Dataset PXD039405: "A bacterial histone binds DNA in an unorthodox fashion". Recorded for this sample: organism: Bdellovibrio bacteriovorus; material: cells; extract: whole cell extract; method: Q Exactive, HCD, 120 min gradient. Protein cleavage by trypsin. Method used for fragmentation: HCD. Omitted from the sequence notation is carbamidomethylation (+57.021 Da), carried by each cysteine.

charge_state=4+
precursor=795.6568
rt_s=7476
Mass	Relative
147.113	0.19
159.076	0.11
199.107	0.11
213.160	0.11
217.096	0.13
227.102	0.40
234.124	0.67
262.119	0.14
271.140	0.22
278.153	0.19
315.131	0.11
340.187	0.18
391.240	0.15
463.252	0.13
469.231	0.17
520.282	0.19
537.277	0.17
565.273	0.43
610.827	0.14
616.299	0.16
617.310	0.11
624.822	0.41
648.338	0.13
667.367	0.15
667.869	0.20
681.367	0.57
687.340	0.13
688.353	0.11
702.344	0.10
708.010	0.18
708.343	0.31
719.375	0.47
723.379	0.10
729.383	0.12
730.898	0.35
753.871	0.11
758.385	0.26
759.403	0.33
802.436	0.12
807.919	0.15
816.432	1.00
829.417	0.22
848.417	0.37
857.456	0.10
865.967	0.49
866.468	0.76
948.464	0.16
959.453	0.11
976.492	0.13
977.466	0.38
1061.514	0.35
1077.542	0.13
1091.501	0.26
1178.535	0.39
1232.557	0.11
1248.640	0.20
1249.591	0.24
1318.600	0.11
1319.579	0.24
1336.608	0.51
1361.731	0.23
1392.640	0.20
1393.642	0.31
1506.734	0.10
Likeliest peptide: AENLHPKPDFVIVGNVISASNEEAQELMK, very strong, 99%
Modified residues: none | Formula: C139H223N37O46S | Calculated monoisotopic mass: 3178.5969 Da | Error: +0.4 ppm | Share of listed intensity explained: 62% | Bonds covered: 19 of 28 | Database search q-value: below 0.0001 | Protein match: UDP-N-acetylmuramate:L-alanyl-gamma-D-glutamyl-meso-diaminopimelate ligase (AZI87_12275, A0A162G939) | Protein positions: 61-89 | Species: Bdellovibrio bacteriovorus | Observed mass: 3178.598 Da
Peaks accounted for: 147.113 = y1 | 159.076 = internal-SA | 213.160 = internal-VI | 271.140 = internal-VGN | 278.153 = y2 | 315.131 = b3 | 391.240 = y3 | 520.282 = y4 | 537.277 = a5 | 565.273 = b5 | 624.822 = b11²⁺ | 648.338 = y5 | 681.367 = b12²⁺ | 702.344 = y6-NH3 | 719.375 = y6 | 730.898 = b13²⁺ | 759.403 = b14²⁺ | 807.919 = b15-NH3²⁺ | 816.432 = b15²⁺ | 848.417 = y7 | 857.456 = b16-NH3²⁺ | 865.967 = b16²⁺ | 866.468 = b16²⁺ M+1 | 959.453 = y8-H2O | 977.466 = y8 | 1091.501 = y9 | 1178.535 = y10 | 1232.557 = y11-NH3 | 1248.640 = b11 | 1318.600 = y12-H2O | 1319.579 = y12-NH3 | 1336.608 = y12 | 1361.731 = b12